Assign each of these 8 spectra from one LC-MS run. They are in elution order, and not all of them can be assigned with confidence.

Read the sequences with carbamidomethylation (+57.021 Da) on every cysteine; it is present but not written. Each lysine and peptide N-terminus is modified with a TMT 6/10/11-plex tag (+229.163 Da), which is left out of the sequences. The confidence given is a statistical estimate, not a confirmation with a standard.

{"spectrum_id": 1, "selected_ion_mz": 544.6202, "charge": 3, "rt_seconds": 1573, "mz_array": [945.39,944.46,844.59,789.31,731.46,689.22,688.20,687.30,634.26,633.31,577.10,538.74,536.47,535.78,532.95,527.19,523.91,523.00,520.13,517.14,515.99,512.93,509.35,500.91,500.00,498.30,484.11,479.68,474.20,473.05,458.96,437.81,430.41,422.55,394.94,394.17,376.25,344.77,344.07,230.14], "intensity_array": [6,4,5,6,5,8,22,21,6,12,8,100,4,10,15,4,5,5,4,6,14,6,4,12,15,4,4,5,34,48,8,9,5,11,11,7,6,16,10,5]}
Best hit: SASASPLTPCSAPR selected as M+1
Reliability: 60%
Fragment ions: [(430.41, "y4"), (687.30, "y6"), (344.07, "y6 2+"), (394.94, "y7 2+"), (500.00, "y9 2+"), (633.31, "b5"), (422.55, "b7 2+"), (944.46, "b8"), (473.05, "b8 2+"), (634.26, "b5 isotope")]

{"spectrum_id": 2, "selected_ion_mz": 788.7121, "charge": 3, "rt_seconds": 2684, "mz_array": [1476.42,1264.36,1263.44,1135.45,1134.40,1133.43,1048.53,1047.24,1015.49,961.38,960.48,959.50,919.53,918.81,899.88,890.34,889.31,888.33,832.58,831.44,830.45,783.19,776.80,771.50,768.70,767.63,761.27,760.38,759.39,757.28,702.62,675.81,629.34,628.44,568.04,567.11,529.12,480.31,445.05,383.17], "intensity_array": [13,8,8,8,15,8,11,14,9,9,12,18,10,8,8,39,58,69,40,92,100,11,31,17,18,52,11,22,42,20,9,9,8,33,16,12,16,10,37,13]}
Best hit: AIDVMAPSSESSAPSHSMSSR selected as M+1
Reliability: 90%
From protein: Isoform 2 of Disks large-associated protein 4 (Dlgap4, B1AZP2-2)
Fragment ions: [(888.33, "y8"), (959.50, "y9"), (1133.43, "y11"), (767.63, "y15 2+"), (529.12, "b3"), (628.44, "b4"), (759.39, "b5"), (702.62, "b12 2+"), (480.31, "y4 or y9 2+"), (567.11, "y5 or y11 2+"), (830.45, "b6 or b15 2+"), (629.34, "b4 isotope"), (760.38, "b5 isotope"), (960.48, "y9 isotope")]

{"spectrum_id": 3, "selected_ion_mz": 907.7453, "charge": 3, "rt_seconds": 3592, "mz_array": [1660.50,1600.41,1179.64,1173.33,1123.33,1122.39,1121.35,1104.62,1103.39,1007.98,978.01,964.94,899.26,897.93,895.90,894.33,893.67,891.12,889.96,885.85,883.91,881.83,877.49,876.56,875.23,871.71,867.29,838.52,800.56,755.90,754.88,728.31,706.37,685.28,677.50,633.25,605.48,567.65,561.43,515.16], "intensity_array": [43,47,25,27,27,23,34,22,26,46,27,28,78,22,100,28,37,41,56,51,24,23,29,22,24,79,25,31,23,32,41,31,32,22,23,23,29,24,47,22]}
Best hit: TQCPAFAEMSCSPCGTSDQK selected as M+1
Reliability: 90%
From protein: HECT domain E3 ubiquitin protein ligase 4 (Hectd4, E9Q2E4)
Fragment ions: [(706.37, "y4"), (1121.35, "y8"), (561.43, "y8 2+"), (685.28, "y10 2+"), (728.31, "y11 2+"), (893.67, "y14 2+"), (633.25, "b9 2+"), (800.56, "b12 2+"), (1007.98, "b16 2+"), (1173.33, "b19 2+"), (1103.39, "y8-H2O"), (1122.39, "y8 isotope")]

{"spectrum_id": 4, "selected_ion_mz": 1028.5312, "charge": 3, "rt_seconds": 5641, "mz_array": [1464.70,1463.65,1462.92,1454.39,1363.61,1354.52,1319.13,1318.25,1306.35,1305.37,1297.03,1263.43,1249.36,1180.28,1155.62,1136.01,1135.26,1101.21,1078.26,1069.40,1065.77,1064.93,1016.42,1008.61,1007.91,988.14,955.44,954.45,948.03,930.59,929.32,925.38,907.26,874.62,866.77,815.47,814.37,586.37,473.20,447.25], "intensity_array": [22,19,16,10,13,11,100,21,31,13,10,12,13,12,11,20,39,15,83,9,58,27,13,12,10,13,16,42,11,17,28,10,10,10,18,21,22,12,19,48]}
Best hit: QDILDDSGYVSAYKN(+0.98)AGTYDAK selected as M+1
Reliability: 50%
Fragment ions: [(447.25, "y2"), (954.45, "y7"), (1069.40, "y8"), (874.62, "y12 2+"), (1135.26, "y17 2+"), (1249.36, "y19 2+"), (1363.61, "y21 2+"), (473.20, "b2"), (586.37, "b3"), (814.37, "b5"), (929.32, "b6"), (1016.42, "b7"), (1007.91, "b14 2+"), (1064.93, "b15 2+"), (1319.13, "b20 2+"), (955.44, "y7 isotope")]

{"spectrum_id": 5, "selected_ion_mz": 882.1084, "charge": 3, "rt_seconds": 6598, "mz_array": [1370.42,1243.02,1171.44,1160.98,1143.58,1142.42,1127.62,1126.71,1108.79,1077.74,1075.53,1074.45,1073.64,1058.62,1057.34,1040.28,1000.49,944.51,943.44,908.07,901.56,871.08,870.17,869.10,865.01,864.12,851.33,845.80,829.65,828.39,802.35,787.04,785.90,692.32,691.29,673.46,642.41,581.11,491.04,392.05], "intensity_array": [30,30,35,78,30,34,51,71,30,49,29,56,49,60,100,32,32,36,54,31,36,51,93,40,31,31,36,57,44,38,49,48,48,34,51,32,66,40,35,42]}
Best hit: IEAVCVGDSIEAINDHSIVGCR selected as M+1
Reliability: 99%
Fragment ions: [(392.05, "y3"), (491.04, "y4"), (691.29, "y6"), (828.39, "y7"), (943.44, "y8"), (1057.34, "y9"), (785.90, "y14 2+"), (642.41, "b4"), (802.35, "b5"), (901.56, "b6"), (1073.64, "b8"), (851.33, "b14 2+"), (1126.71, "b19 2+"), (944.51, "y8 isotope")]

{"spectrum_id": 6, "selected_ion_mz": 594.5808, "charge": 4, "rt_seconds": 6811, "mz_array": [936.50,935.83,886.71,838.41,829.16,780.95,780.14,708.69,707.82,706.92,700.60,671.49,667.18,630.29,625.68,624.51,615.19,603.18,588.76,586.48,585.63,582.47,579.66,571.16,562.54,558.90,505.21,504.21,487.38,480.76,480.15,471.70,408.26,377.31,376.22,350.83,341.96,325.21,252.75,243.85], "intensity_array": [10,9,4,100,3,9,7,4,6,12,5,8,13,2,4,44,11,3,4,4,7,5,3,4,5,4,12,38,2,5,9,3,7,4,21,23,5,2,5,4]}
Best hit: HGFPYQPTALAFDPVQK selected as M+1
Reliability: 99%
From protein: Syntaxin-binding protein 5-like (Stxbp5l, Q5DQR4)
Fragment ions: [(376.22, "y1"), (504.21, "y2"), (252.75, "y2 2+"), (700.60, "y4"), (350.83, "y4 2+"), (408.26, "y5 2+"), (571.16, "b3"), (480.15, "b6 2+"), (615.19, "b9 2+"), (671.49, "b10 2+"), (706.92, "b11 2+"), (838.41, "b13 2+"), (886.71, "b14 2+"), (935.83, "b15 2+"), (377.31, "y1 isotope"), (505.21, "y2 isotope")]

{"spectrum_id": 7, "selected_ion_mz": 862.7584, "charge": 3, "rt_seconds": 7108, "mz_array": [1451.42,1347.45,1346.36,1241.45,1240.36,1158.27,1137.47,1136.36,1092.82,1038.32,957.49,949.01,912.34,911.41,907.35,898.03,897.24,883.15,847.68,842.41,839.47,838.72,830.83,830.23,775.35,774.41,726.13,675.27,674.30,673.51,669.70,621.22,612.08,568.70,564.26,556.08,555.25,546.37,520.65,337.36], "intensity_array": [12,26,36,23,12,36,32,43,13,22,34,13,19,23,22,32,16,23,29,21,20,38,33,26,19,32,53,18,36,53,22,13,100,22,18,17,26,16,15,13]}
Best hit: LQTHDESSLPLPQPS(+79.97)PFMPR
Reliability: 70%
Fragment ions: [(911.41, "y7"), (1136.36, "y9"), (568.70, "y9 2+"), (1346.36, "y11"), (564.26, "b8 2+"), (1240.36, "b9"), (621.22, "b9 2+"), (669.70, "b10 2+"), (726.13, "b11 2+"), (838.72, "b13 2+"), (1092.82, "b17 2+"), (1158.27, "b18 2+"), (1038.32, "y9-H3PO4"), (520.65, "b7 2+ or y8 2+"), (555.25, "b3-NH3 or b8-H2O 2+"), (673.51, "y11 2+ or y18-H3PO4 3+"), (830.23, "precursor-H3PO4 3+"), (1137.47, "y9 isotope"), (1347.45, "y11 isotope")]

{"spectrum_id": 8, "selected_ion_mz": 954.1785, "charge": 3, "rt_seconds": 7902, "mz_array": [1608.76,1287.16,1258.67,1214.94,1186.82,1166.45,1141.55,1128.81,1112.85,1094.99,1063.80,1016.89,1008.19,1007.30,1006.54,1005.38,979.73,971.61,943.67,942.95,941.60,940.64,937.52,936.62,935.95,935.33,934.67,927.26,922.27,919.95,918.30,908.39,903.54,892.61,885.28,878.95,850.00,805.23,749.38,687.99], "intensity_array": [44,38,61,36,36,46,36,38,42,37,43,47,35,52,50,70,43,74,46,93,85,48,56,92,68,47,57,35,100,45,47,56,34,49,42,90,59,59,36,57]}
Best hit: unassigned

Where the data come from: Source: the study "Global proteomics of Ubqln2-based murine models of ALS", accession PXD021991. The study's record names Homo sapiens and Mus musculus. Conditions of this sample: material: hippocampus; tmt channels: Ubqln2 knockout and wild type littermates mixed; method: TMT10-plex SPS-MS3, Orbitrap Fusion; fraction: 2. The enzyme used for digestion was trypsin. Precursors were fragmented using CID. Fragment m/z values are accurate only to about 0.5.